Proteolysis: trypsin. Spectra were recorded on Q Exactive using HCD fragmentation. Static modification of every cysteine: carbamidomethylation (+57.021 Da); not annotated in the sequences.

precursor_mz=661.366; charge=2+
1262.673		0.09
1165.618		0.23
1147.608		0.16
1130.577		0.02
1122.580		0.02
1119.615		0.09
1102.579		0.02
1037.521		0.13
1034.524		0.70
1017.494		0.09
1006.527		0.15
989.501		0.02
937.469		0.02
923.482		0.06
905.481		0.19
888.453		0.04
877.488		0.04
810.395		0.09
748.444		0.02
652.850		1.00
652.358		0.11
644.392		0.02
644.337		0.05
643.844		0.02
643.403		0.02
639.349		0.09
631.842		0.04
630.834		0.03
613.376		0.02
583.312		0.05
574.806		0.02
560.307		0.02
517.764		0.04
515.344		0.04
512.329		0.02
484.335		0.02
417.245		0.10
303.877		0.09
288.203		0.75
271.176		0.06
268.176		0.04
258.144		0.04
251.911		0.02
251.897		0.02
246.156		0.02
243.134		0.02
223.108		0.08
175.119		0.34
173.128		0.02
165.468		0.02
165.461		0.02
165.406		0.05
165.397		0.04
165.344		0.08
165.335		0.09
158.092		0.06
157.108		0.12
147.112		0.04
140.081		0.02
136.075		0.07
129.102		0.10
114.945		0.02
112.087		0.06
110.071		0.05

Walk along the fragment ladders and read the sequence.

At charge 2+, a precursor m/z of 661.366 gives a neutral mass of 1320.717 Da.

From the C-terminus, the y series, with water plus one proton (19.018) as its origin:
y1 175.119: +156.101 = R
y2 288.203: +113.084 = L/I
y3 417.245: +129.042 = E
y? 810.395: +393.150 = an unassigned stretch
y? 923.482: +113.087 = L/I
y? 1037.521: +114.039 = N
y? 1165.618: +128.097 = K
From the final y ion to the whole peptide (MH+): 156.11 = R

The b series is read from the N-terminus and starts from a proton (1.007):
b? 512.329: +511.322 = an unassigned stretch
b? 613.376: +101.047 = T
b? 905.481: +292.105 = a gap that could be E + Y
b? 1034.524: +129.043 = E
b? 1147.608: +113.084 = L/I
MH+ - H2O - last b ion: 156.11 = R

Result: RKNLT<gap 292.105>ELR, incomplete where a mass is shown. L stands for leucine or isoleucine, which have the same mass.

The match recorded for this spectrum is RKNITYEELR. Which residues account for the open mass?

Gap 292.105 -> YE (292.106)
The whole peptide comes to 1320.715 Da, against 1320.717 measured.

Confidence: very high
Peak identities: {"112.087": "immonium R-NH3", "136.075": "immonium Y", "157.108": "y_1-H2O", "158.092": "y_1-NH3", "175.119": "y_1", "243.134": "internal EL", "268.176": "b_2-NH3", "271.176": "y_2-NH3", "288.203": "y_2", "417.245": "y_3", "484.335": "a_4", "512.329": "b_4", "517.764": "b_8²⁺", "583.312": "y_9²⁺", "613.376": "b_5", "652.358": "parent-H2O²⁺", "652.850": "parent-NH3²⁺", "810.395": "y_6", "877.488": "a_7", "888.453": "b_7-NH3", "905.481": "b_7", "923.482": "y_7", "1006.527": "a_8", "1017.494": "b_8-NH3", "1034.524": "b_8", "1037.521": "y_8", "1119.615": "a_9", "1130.577": "b_9-NH3", "1147.608": "b_9", "1165.618": "y_9"}